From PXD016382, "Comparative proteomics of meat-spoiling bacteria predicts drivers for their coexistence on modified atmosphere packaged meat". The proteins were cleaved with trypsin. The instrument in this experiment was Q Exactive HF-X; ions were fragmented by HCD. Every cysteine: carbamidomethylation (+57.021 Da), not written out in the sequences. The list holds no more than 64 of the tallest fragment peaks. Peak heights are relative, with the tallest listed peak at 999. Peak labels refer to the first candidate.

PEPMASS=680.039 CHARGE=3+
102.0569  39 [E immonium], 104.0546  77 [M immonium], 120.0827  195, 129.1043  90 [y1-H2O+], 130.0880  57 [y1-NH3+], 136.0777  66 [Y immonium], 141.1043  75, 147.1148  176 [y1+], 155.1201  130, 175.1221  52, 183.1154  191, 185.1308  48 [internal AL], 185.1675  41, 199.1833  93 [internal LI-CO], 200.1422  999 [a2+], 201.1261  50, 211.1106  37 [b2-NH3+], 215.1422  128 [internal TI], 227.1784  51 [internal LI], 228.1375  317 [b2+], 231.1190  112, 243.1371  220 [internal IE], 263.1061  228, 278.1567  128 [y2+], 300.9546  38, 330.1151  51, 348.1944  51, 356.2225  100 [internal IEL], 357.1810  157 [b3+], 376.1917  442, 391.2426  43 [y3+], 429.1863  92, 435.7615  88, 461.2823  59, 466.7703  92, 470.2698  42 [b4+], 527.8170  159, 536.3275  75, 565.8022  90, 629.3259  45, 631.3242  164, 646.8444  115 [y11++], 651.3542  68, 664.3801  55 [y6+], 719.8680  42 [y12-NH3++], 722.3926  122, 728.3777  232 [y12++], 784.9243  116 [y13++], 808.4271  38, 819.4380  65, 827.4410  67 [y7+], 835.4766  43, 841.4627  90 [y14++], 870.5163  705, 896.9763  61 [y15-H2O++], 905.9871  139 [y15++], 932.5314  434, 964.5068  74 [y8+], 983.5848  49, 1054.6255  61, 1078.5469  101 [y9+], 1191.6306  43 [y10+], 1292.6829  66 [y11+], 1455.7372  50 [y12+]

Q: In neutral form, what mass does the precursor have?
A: Applying (m/z − 1.00728) × 3 yields 2037.095 Da.

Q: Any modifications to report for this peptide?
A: No, none to report.

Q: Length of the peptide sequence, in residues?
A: The peptide has 17 residues.

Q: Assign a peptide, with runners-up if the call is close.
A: {"NIELIYTINHYTTALMK": 0.99}

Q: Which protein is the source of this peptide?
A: MarR family transcriptional regulator (BTBSAS_100013, A0A1D2L726, Brochothrix thermosphacta), residues 5 to 21.